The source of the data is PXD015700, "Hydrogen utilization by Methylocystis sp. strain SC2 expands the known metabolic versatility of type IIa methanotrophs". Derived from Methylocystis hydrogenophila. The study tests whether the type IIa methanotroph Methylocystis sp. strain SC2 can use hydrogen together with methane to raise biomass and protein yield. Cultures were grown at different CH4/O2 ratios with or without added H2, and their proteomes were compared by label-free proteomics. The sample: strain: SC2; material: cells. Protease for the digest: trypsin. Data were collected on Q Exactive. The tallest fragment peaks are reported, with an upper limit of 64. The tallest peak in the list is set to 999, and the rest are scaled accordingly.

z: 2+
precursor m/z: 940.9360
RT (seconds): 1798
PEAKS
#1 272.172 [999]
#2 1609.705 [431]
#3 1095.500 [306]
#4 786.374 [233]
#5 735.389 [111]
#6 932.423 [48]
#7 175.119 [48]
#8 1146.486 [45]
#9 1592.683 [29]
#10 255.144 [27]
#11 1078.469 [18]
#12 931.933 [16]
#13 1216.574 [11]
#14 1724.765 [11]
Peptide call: RHNIVDMNDPSQSDPR [high]
Formula: C75H121N27O28S; Error: -1.1 ppm; Backbone bonds with an ion: 5 of 15; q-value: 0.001
Matched peaks: y1 175.12 | y2 272.17 | y7 786.37 | y10 1146.49 | y15 1724.77 | b6 735.39 | b9 1095.50 | b14 1609.71 | y2-NH3 255.14 | b9-NH3 1078.47 | b14-NH3 1592.68 | p-H2O++ 931.93 | p-NH3++ 932.42